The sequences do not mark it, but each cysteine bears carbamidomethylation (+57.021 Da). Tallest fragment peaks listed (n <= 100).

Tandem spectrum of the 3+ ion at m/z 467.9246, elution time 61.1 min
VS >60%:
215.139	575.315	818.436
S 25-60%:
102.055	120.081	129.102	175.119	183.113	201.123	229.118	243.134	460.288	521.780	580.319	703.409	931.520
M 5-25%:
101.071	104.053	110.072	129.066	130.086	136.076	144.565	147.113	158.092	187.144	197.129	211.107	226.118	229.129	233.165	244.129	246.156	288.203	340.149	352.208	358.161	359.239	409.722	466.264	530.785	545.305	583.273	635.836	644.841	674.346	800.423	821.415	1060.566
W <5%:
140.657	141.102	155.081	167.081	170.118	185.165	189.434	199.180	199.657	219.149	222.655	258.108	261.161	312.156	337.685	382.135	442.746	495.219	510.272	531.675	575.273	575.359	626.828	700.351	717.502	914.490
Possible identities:
#1 LEVELDKDTLAR (prob. 0.99)
PTMs: none
Chemical formula: C60H104N16O22
Source protein: AAA+ ATPase domain-containing protein (afg3l2, A0A8P4KQC7)
Residues: 495-506
Neutral mass: 1400.752 Da
Stretches of unproven order: none
Identified fragments: imm. E = 102.055, y1-17 = 158.092, y1 = 175.119, EV-28 internal = 201.123, EV-18 internal = 211.107, a2 = 215.139, EV internal = 229.118, y2-17 = 229.129, b2 = 243.134, DK internal = 244.129, y2 = 246.156, EVE-18 internal = 340.149, y6(2+) = 352.208, EVE internal = 358.161, y3 = 359.239, y7(2+) = 409.722, y4 = 460.288, y8(2+) = 466.264, y9-18(2+) = 521.780, y9(2+) = 530.785, y5 = 575.315, y10(2+) = 580.319, y11-18(2+) = 635.836, y11(2+) = 644.841, y6 = 703.409, y7-18 = 800.423, y7 = 818.436, y8-17 = 914.490, y8 = 931.520, y9 = 1060.566

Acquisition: Source organism: Dicentrarchus labrax. The digesting enzyme was trypsin. Analysis was carried out on Q Exactive.